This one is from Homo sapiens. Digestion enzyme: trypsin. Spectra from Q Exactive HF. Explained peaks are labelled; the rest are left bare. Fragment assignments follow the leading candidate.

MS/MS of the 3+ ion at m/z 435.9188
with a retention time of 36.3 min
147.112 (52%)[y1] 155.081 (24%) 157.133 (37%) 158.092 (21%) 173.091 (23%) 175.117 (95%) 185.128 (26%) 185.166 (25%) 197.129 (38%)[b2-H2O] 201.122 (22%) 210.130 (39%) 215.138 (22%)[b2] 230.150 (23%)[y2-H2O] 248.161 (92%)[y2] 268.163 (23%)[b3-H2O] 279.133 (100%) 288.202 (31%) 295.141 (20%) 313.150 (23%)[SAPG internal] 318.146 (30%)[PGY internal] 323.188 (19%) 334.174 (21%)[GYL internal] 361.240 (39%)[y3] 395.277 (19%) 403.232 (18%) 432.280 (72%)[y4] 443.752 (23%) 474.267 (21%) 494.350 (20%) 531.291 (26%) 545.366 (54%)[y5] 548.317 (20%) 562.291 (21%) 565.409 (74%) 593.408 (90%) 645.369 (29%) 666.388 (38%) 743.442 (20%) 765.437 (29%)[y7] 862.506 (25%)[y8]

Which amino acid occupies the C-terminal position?
Lysine, i.e. K.

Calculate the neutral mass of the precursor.
From (m/z − 1.00728) × 3 we get 1304.735 Da.

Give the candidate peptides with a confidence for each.
LTASAPGYLAITK, confident

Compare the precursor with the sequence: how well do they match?
Calculation gives m/z 435.9186, hence an error of +0.4 ppm.

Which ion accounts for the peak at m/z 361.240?
The annotation at m/z 361.240 is y3, which stands for the last 3 residues (ITK), charge 1+.